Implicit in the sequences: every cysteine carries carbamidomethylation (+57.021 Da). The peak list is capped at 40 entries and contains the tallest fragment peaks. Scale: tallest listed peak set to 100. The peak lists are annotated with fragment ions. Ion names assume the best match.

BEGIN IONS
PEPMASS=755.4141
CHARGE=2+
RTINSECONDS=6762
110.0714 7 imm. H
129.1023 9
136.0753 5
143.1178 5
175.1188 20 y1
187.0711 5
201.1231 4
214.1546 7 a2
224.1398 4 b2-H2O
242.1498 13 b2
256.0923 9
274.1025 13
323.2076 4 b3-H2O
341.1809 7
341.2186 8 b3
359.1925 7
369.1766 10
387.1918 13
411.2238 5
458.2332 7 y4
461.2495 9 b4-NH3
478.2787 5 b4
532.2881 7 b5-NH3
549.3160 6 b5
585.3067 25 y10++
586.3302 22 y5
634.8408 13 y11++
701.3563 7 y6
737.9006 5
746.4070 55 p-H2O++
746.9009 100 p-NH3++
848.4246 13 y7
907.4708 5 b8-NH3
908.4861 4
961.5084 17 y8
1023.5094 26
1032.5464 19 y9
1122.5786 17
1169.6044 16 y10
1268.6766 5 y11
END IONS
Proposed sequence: QLVHALFDKAPDR
Confidence: very high
PTMs: none | Molecular formula: C68H108N20O19 | Monoisotopic mass: 1508.8100 Da | Matched intensity: 73% | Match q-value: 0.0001

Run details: Conditions of this sample: organism: Synechococcus; treatment: cyanophage infection. The protein sample was treated with trypsin for digestion. Instrument: Q Exactive (fragmentation by HCD).